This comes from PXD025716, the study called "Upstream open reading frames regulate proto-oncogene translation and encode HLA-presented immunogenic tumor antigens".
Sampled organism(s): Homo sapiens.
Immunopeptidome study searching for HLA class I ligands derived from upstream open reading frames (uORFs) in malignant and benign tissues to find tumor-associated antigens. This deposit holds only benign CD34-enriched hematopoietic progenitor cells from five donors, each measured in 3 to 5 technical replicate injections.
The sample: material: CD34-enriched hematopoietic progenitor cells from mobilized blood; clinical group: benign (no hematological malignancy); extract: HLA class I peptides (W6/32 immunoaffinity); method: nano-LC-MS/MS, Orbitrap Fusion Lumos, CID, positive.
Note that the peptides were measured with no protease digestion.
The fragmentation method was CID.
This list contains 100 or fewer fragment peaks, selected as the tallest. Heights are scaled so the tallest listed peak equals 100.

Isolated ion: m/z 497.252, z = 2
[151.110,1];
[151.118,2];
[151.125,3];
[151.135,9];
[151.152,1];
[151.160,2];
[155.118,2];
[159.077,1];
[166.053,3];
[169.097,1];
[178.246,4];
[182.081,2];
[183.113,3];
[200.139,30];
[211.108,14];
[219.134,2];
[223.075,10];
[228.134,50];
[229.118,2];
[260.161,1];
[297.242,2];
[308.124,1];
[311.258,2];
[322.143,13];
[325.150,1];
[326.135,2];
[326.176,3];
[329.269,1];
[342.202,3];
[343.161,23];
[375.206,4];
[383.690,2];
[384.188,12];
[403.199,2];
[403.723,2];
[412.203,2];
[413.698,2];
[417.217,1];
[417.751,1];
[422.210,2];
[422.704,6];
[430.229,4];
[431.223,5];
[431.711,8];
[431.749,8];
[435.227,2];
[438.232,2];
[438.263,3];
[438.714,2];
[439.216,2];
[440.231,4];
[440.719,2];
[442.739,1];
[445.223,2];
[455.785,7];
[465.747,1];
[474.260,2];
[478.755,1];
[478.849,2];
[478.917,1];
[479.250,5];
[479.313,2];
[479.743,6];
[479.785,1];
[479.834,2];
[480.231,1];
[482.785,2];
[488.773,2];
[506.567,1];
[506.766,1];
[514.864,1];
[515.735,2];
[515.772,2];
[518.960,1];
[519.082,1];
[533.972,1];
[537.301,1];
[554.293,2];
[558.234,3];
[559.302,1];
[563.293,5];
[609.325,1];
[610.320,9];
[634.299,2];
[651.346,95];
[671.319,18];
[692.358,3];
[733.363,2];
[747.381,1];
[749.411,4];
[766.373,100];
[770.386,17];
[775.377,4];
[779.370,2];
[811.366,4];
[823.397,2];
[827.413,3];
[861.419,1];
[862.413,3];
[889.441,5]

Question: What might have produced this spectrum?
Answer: NLDPAVHEV
Confidence: 0.99

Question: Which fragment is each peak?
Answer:
int. PA: 169.097
a2: 200.139
b2-NH3: 211.108
b2: 228.134
y2-H2O: 229.118
b3-H2O: 325.150
b3-NH3: 326.135
y6²⁺: 326.176
b3: 343.161
y7²⁺: 383.690
y3: 384.188
y8-H2O²⁺: 431.223
b8²⁺: 438.714
b8²⁺ 13C: 439.216
y8²⁺: 440.231
y5: 554.293
b6: 610.320
y6: 651.346
b7: 747.381
y7: 766.373

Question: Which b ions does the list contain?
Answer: b2, b3, b6, b7 and b8.

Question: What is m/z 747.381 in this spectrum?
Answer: Assignment for m/z 747.381: b7, i.e. the first 7 residues (NLDPAVH), charge 1+.

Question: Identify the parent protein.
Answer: GPN-loop GTPase 1 (GPN1, Q9HCN4), residues 54 to 62.

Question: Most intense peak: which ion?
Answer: The peak at m/z 766.373 comes from y7, that is, the last 7 residues (DPAVHEV), charge 1+.